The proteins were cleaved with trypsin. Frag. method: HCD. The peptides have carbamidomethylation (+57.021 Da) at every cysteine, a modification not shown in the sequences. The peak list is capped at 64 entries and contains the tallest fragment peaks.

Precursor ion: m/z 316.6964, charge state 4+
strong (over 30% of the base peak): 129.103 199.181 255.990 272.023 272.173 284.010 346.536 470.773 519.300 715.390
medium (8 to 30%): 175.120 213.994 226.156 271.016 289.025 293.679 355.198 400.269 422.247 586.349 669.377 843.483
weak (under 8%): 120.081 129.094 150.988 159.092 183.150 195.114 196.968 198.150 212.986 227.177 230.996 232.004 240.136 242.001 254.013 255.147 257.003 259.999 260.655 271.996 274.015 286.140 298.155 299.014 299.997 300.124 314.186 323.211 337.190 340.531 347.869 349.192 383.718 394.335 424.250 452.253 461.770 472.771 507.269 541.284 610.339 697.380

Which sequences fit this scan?
  IIPPKEWKPR: 99%

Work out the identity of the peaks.
175.120 is y1+; 272.173 is y2+; 400.269 is y3+; 586.349 is y4+; 293.679 is y4++; 715.390 is y5+; 843.483 is y6+; 422.247 is y6++; 470.773 is y7++; 314.186 is y7+++; 519.300 is y8++; 346.536 is y8+++; 227.177 is b2+; 255.147 is y2-NH3+; 697.380 is y5-H2O+; 349.192 is y5-H2O++; 461.770 is y7-H2O++; 199.181 is a2+; 195.114 is int. PP; 226.156 is int. PK; 323.211 is int. PPK; 337.190 is int. PKE-H2O; 355.198 is int. PKE; 452.253 is int. PPKE; 669.377 is int. PKEWK; 159.092 is imm. W

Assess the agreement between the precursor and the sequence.
That is an error of +5.2 ppm, since the calculated m/z is 316.6948.

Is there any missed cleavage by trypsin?
1; cleavage was missed after K5.